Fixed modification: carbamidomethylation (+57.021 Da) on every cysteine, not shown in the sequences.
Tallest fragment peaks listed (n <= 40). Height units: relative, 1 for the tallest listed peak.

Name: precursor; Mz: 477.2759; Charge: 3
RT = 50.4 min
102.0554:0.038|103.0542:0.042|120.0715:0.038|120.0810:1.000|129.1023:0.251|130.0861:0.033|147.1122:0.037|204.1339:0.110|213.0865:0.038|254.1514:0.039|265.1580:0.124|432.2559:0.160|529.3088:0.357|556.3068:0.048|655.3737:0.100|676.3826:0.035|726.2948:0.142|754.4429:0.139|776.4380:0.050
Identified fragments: y4 = 432.2559, y5 +P = 529.3088, y5^2 = 265.1580, y6 +F = 676.3826, b5 = 556.3068, b6 +V = 655.3737, b7 +V = 754.4429, int(PGV) = 254.1514, imm. E = 102.0554, imm. F = 120.0810
Best match: KLGQEVVFPGVTR
Confidence: 0.90
Formula: C65H108N18O18; Theoretical neutral mass: 1428.8089 Da; Precursor mass error: -2.1 ppm; Share of listed intensity explained: 73%; Protein match: Phosphoglycerate kinase (pgk, A0AAX1K193); Position in protein: 84-96; Species: Streptococcus mutans; Measured neutral mass: 1428.806 Da; Residues whose order the peaks leave open: K1-E5, G10-R13

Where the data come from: Species sampled: Streptococcus mutans serotype C. Sample conditions: material: cytoplasmic membrane; medium: Terleckyj defined medium; genotype: sfp deletion. Cleavage enzyme: trypsin. What were the spectra measured on? Q Exactive HF.